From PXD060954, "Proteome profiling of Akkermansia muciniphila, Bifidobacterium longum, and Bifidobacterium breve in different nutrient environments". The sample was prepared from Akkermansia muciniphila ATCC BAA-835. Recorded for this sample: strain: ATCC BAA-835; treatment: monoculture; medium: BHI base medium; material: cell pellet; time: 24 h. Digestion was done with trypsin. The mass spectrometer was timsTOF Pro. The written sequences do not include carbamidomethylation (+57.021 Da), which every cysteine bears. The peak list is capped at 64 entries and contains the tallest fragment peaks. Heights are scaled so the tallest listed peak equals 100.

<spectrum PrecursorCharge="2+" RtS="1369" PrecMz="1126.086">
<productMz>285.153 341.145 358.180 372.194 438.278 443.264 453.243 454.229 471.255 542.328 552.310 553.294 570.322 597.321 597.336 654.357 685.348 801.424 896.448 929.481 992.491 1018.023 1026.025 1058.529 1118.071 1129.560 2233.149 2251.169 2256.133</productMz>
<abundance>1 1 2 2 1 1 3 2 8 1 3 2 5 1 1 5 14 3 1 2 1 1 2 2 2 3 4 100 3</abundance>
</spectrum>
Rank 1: SIGNVVDPNLLAEQFGPEPVR - confident
Modifications: none
Formula: C100H159N27O32
Matched intensity: 91%
Bond coverage: 12 of 20
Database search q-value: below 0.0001
Neutral mass: 2250.157 Da
Matched peaks:
| m/z | ion |
|---|---|
| 285.153 | IGN internal |
| 372.194 | b4 |
| 443.264 | a5 |
| 453.243 | b5-18 |
| 454.229 | b5-17 |
| 471.255 | b5 |
| 542.328 | a6 |
| 552.310 | b6-18 |
| 553.294 | b6-17 |
| 570.322 | b6 |
| 597.336 | y5 |
| 654.357 | y6 |
| 685.348 | b7 |
| 801.424 | y7 |
| 896.448 | b9 |
| 929.481 | y8 |
| 992.491 | b10-17 |
| 1026.025 | y19^2 |
| 1058.529 | y9 |
| 1129.560 | y10 |
| 2251.169 | precursor |